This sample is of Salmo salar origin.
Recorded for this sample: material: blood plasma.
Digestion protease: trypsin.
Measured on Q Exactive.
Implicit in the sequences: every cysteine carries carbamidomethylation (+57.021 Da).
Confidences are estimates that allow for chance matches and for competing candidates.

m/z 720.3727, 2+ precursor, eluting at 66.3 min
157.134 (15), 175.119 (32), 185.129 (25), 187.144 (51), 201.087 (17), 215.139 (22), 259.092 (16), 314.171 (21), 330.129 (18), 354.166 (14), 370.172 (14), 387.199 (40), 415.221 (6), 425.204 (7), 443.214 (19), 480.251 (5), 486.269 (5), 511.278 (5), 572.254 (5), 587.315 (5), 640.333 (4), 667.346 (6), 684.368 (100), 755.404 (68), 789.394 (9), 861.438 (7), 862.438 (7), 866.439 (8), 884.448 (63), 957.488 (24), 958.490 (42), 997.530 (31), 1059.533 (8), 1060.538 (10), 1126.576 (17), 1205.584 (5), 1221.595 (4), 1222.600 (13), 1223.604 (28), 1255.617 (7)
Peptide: LAEELEAPTVPDR (prob. 0.99)
Calculated monoisotopic mass: 1438.7304 Da
Matched intensity: 67%
Bond coverage: 10 of 12
Taxon: Salmo salar
Neutral mass: 1438.731 Da
Residues the ladder does not order: L1-A2, P11-D12
Marked peaks: 157.134 a2; 175.119 y1; 185.129 b2; 201.087 AE internal; 259.092 EE internal; 314.171 b3; 330.129 AEE internal; 370.172 y3-NH3; 387.199 y3; 415.221 a4; 425.204 b4-H2O; 443.214 b4; 486.269 y4; 587.315 y5; 667.346 y6-NH3; 684.368 y6; 755.404 y7; 866.439 y8-H2O; 884.448 y8; 997.530 y9; 1126.576 y10; 1255.617 y11